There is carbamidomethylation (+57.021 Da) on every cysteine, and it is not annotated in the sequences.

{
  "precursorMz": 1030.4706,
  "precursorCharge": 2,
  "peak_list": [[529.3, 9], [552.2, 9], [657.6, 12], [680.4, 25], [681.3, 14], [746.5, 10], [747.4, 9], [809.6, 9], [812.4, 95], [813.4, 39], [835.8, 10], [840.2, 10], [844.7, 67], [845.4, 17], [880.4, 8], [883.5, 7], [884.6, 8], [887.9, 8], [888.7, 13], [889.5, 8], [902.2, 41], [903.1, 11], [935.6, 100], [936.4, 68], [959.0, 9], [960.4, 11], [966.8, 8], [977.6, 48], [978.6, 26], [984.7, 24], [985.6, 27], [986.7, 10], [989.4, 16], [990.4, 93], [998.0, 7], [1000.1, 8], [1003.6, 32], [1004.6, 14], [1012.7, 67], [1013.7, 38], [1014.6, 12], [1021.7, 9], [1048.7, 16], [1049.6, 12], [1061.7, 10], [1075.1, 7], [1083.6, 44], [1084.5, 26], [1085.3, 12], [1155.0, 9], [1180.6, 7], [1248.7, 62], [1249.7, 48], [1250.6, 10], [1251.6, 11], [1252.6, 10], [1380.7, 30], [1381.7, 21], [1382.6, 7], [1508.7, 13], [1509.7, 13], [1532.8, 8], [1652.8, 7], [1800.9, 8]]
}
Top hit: GAEDRPADAEAPAEGAGSFGGK (firm)
Mods: none | Precursor mass error: +1.2 ppm | Taxon: Chlamydomonas reinhardtii | Precursor neutral mass: 2058.927 Da | Stretches of unproven order: G1-A2, P6-D8, G15-A16, G17-S18, F19-K22
Assignments:
y9 809.6
y10 880.4
y11 977.6
y12 1048.7
y14 1248.7
y18^2+ 844.7
y19^2+ 902.2
y20^2+ 966.8
b5 529.3
b8 812.4
b9 883.5
b10 1012.7
b11 1083.6
b12 1180.6
b13 1251.6
b14 1380.7
b16 1508.7
b18 1652.8
b7-NH3 or y8 680.4
precursor-H2O^2+ 1021.7
b8 isotope 813.4
y11 isotope 978.6
b10 isotope 1013.7
y12 isotope 1049.6
b11 isotope 1084.5
y14 isotope 1249.7
b13 isotope 1252.6
b14 isotope 1381.7
b16 isotope 1509.7

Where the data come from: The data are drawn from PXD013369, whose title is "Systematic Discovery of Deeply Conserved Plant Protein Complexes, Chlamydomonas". The material is from Chlamydomonas reinhardtii. The sample: run type: fraction series; strain: UTEX 2337 (cell wall-less); material: whole cells; extract: nuclear extract (CelLytic PN kit); method: size exclusion fractionation (BioSep-SEC-s4000), Orbitrap Fusion; fraction: 27. The digesting enzyme was trypsin. Fragment masses are of low resolution, good to about 0.5 m/z.